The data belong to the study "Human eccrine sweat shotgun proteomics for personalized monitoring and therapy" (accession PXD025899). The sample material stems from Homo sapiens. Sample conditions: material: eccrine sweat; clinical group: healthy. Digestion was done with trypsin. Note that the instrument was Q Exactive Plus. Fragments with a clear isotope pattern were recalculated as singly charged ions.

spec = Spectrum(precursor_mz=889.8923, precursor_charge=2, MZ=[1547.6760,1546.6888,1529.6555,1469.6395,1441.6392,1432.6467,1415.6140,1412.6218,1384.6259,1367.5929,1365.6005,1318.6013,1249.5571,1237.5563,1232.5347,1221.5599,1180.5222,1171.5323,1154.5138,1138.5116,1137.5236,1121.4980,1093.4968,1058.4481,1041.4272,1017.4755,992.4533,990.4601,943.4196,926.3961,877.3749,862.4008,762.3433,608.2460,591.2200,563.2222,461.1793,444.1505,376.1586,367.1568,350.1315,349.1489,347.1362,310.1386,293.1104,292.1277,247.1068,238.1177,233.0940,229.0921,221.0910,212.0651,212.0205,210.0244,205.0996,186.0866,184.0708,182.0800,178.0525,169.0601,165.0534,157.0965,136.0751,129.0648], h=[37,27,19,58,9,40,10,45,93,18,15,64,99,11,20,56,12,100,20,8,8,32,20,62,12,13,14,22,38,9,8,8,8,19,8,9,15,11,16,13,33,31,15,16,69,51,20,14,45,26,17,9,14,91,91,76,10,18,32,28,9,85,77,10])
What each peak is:
y1: 182.0800
y2: 310.1386
y3: 367.1568
y7: 943.4196
y8: 1058.4481
y9: 1171.5323
y10: 1318.6013
y11: 1432.6467
y12: 1546.6888
b2: 233.0940
b3: 347.1362
b4: 461.1793
b5: 608.2460
b8: 992.4533
b9: 1121.4980
b10: 1249.5571
b11: 1412.6218
b12: 1469.6395
y2-18: 292.1277
y2-17: 293.1104
y3-18: 349.1489
y3-17: 350.1315
y7-17: 926.3961
y8-17: 1041.4272
y9-17: 1154.5138
y11-17: 1415.6140
y12-17: 1529.6555
b4-17: 444.1505
b5-17: 591.2200
b10-17: 1232.5347
a2: 205.0996
a9: 1093.4968
a10: 1221.5599
a11: 1384.6259
a12: 1441.6392
internal-GQ: 186.0866
internal-YG: 221.0910
internal-NN: 229.0921
internal-NNF: 376.1586
Y immonium: 136.0751
Proposed peptide: TMNNFLDREQYGQY
Probability: 99%
Runners-up: none
Modifications: none
Matched intensity: 75%
Bond coverage: 12 of 13
Source protein: Desmoglein-1 (DSG1, Q02413)
Position in protein: 220-233
Protein's organism: Homo sapiens